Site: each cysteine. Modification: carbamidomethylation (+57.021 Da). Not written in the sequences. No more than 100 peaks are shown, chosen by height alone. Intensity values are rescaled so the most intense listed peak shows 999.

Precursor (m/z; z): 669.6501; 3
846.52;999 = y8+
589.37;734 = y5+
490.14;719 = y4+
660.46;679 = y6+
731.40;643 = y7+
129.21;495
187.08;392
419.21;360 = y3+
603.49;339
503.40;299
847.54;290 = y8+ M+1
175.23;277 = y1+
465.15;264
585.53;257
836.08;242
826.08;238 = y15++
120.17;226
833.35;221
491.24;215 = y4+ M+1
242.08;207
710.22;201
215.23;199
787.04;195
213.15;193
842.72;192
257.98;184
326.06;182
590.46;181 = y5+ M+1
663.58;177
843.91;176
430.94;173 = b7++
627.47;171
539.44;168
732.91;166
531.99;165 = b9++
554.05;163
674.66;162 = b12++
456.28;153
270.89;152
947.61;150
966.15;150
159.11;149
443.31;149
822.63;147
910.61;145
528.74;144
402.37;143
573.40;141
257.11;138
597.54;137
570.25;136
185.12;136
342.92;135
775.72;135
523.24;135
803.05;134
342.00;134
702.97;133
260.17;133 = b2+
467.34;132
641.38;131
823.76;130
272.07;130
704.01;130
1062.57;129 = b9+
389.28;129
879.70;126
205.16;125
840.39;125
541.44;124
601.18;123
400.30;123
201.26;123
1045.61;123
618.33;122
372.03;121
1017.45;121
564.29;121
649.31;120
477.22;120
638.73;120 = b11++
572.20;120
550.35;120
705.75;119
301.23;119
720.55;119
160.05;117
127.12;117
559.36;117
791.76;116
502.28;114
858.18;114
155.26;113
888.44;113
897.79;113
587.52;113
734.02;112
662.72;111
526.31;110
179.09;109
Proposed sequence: KMPDLN[Deamidated]CDSVDAAVAMIR - highly likely
Theoretical neutral mass: 2005.9271 Da
Precursor error: +0.7 ppm
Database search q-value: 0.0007
Source protein: Large ribosomal subunit protein uL11 (rplK, A9W8M0)
Species: Methylorubrum extorquens
Precursor neutral mass: 2005.928 Da

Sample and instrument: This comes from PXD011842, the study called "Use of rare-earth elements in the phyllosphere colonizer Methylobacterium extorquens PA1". Sample from Methylorubrum extorquens PA1. Conditions of this sample: strain: PA1; material: bacterial cells. enzyme=trypsin. Measured on Orbitrap Fusion (HCD). Fragment m/z values are accurate only to about 0.5.